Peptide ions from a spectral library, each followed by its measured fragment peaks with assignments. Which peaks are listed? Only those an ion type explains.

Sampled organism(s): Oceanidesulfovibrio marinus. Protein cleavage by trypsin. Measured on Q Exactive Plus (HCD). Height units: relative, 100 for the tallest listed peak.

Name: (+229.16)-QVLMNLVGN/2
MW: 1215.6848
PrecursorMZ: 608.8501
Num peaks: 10
104.05 33 imm(M)
133.06 43 y(1)
173.06 37 y(2)-NH3
190.08 33 y(2)
230.17 100 intact tag
457.30 52 b(2)
570.38 60 b(3)
701.42 32 b(4)
815.46 96 b(5)
928.55 41 b(6)
Assignment confidence: 0.99

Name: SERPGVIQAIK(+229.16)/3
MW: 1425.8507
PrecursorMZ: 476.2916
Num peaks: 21
101.07 18 imm(Q)
112.09 6 imm(R-NH3)
230.17 35 intact tag
254.15 6 internal PGV
370.21 8 b(7) 2+
373.18 8 b(3)
376.28 100 y(1)
469.76 5 b(9) 2+
489.36 47 y(2)
526.30 14 b(10) 2+
527.26 6 b(5)
560.40 50 y(3)
598.33 27 a(6)
626.33 62 b(6)
671.43 15 y(4)-NH3
688.45 11 y(4)
711.42 19 a(7)
739.41 25 b(7)
867.47 7 b(8)
910.51 6 a(9)
938.51 6 b(9)
Assignment confidence: 0.99

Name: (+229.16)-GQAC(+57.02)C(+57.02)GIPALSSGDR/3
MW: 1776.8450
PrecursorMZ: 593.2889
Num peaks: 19
133.04 16 imm(C(cam))
175.12 21 y(1)
230.17 33 intact tag
282.18 5 internal IPA
401.71 25 y(8) 2+
415.25 11 b(2)
434.20 5 y(4)
486.29 18 b(3)
521.23 19 y(5)
634.31 20 y(6)
646.32 14 b(4)
705.35 12 y(7)
784.39 5 y(8)-H2O
785.38 4 y(8)-NH3
802.40 100 y(8)
806.35 11 b(5)
863.37 58 b(6)
948.46 8 a(7)
976.45 11 b(7)
Assignment confidence: 0.99

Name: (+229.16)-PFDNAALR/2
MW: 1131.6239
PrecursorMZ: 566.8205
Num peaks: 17
112.09 9 imm(R-NH3)
120.08 10 imm(F)
158.09 19 y(1)-NH3
175.12 96 y(1)
230.17 100 intact tag
271.18 15 y(2)-NH3
288.20 5 y(2)
474.29 5 b(2)
544.32 57 y(5)
557.81 8 precursor-H2O 2+
589.32 46 b(3)
659.35 5 y(6)
703.36 10 b(4)
774.40 17 b(5)
806.41 5 y(7)
845.43 32 b(6)
958.51 13 b(7)
Assignment confidence: 0.99